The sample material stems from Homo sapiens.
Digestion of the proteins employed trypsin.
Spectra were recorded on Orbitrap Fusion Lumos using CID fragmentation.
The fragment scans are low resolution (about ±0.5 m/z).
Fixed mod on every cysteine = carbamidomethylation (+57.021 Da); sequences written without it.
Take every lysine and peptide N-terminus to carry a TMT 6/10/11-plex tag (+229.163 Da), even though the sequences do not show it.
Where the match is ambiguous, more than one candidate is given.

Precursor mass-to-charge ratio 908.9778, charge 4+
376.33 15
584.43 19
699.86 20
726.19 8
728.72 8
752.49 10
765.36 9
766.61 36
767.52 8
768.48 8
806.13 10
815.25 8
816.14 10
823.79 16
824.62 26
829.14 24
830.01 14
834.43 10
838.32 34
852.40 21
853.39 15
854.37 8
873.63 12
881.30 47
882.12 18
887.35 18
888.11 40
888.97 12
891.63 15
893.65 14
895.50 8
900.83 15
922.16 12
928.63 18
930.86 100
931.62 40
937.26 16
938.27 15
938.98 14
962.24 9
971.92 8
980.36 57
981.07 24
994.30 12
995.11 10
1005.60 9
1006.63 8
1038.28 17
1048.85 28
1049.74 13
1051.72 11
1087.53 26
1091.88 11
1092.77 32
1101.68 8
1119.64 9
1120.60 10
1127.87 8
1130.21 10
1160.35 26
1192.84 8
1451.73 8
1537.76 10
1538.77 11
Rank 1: DLCFSPGLMEASHVVNDVNEAVQLVFRK [high]
PTMs: only the fixed ones
Elemental formula: C155[13C]8H260N40[15N]2O47S2
Precursor error: -2.1 ppm
Bond coverage: 13 of 27
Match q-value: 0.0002
Protein: Haloacid dehalogenase-like hydrolase domain-containing 5 (HDHD5, Q9BXW7)
Residues: 390-417
Observed mass: 3631.882 Da
Order not fixed by the main ion series: D1-F4, P6-L8, M9-E10, V18-Q23, L24-R27
Matched peaks:
376.33,y1
728.72,y17^3
765.36,b4
766.61,y11^2
815.25,y12-18^2
834.43,b5-18
838.32,b13^2
852.40,b5
853.39,b5+i
873.63,y5-18
881.30,y13^2
887.35,b14^2
891.63,y5
930.86,y14^2
937.26,b15^2
971.92,y15-17^2
980.36,y15^2
994.30,b16^2
1048.85,y16^2
1051.72,b17^2
1119.64,b8
1127.87,y18^2
1537.76,b12
1538.77,b12+i